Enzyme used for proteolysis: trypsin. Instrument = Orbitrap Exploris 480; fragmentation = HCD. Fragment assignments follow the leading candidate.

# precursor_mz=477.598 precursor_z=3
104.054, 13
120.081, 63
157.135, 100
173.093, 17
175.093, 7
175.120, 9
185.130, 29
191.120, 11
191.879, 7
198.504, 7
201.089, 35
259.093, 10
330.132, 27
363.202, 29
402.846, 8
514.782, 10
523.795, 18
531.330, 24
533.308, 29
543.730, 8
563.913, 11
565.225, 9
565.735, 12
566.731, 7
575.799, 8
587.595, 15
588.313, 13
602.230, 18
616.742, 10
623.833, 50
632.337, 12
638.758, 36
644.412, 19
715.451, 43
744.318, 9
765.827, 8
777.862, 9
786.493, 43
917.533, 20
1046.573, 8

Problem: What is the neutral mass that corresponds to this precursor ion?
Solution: M = (m/z − 1.00728) × 3 = 1429.772 Da.

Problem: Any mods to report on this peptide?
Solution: Nope.

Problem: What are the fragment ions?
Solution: 531.330 -> y4, 644.412 -> y5 +I, 715.451 -> y6 +A, 786.493 -> y7 +A, 917.533 -> y8 +M, 1046.573 -> y9 +E, 523.795 -> y9^2, 588.313 -> y10^2 +E, 623.833 -> y11^2 +A, 185.130 -> b2 +AL, 514.782 -> y9-18^2, 157.135 -> a2, 173.093 -> int AE-28, 201.089 -> int AE, 259.093 -> int EE, 330.132 -> int AEE, 104.054 -> Imm-M

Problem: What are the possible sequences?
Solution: ALAEEMAAILRDK
Match confidence: very strong

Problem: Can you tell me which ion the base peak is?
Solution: m/z 157.135 corresponds to a2, i.e. the first 2 residues (AL), charge 1+, minus CO.

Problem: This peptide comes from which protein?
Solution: Glutamate-1-semialdehyde 2,1-aminomutase (hemL, A0A4P6HX69, Solidesulfovibrio carbinolicus), residues 328 to 340.

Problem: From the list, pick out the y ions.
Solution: y4, y5, y6, y7, y8, y9, y10 and y11.